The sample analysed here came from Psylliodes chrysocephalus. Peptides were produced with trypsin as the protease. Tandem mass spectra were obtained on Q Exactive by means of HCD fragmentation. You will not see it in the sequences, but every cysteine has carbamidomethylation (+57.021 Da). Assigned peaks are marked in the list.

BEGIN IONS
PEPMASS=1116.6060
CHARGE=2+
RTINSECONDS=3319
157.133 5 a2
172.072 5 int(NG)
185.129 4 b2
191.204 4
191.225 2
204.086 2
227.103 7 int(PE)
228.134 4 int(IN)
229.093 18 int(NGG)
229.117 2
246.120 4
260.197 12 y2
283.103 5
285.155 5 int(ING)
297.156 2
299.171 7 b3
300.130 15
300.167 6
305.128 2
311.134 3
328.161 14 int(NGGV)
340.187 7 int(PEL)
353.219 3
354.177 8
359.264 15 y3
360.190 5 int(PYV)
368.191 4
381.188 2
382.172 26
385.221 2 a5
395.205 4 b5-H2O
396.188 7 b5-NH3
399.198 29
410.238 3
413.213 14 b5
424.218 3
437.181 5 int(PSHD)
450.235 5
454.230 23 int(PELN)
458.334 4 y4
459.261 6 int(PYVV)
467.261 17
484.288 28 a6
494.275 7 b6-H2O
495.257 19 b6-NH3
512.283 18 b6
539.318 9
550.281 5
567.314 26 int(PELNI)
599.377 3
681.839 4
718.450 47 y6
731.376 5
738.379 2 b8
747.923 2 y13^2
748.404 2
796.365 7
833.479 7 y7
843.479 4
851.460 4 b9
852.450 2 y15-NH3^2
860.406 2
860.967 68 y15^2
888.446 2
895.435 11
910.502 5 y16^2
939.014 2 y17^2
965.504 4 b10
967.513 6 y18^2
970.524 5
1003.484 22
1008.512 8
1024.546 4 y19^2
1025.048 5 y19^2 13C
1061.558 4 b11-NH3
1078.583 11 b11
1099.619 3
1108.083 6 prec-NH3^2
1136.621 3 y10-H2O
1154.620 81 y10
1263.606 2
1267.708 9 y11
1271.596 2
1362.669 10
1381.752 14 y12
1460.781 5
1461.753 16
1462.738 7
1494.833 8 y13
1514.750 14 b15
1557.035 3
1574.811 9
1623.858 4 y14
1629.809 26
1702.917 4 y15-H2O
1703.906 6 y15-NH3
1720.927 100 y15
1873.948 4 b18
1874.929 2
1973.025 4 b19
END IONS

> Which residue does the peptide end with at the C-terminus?
The residue is lysine (K).

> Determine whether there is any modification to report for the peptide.
None.

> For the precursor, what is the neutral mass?
Take the m/z, subtract 1.00728, multiply what remains by 2, and you get 2231.197 Da.

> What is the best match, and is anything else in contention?
1) AINGGVPELNIPSHDPYVVIK	secure

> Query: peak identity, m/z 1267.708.
Peak at m/z 1267.708, assigned y11: the last 11 residues (IPSHDPYVVIK), charge 1+.